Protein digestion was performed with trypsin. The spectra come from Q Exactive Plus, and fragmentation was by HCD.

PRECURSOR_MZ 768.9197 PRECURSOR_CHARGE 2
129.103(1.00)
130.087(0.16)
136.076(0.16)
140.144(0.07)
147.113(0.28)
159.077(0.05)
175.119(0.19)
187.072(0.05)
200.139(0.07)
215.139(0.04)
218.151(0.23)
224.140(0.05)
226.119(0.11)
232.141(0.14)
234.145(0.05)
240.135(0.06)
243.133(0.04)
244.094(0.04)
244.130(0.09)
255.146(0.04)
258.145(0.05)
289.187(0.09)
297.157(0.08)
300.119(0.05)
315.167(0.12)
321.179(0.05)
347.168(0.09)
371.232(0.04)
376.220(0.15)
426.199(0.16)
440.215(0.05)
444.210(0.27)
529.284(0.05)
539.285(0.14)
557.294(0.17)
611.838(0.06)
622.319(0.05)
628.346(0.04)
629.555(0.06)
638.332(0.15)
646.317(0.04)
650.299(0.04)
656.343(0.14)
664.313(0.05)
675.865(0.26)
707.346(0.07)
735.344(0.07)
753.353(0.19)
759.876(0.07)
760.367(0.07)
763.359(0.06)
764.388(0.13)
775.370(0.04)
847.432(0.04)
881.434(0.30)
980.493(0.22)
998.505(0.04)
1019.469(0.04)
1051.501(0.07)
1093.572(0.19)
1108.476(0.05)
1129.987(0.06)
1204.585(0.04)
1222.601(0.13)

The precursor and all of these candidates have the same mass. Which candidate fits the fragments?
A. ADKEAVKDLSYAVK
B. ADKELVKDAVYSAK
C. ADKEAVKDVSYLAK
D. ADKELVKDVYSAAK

Candidate D.

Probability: 99%
Fragment assignments: y1-18 (129.103); y1-17 (130.087); immonium Y (136.076); y1 (147.113); a2 (159.077); b2 (187.072); y2-18 (200.139); y2 (218.151); y3 (289.187); b3-18 (297.157); b3 (315.167); internal-KEL (371.232); y4 (376.220); b4-18 (426.199); b4 (444.210); y5 (539.285); b5 (557.294); y11^2 (611.838)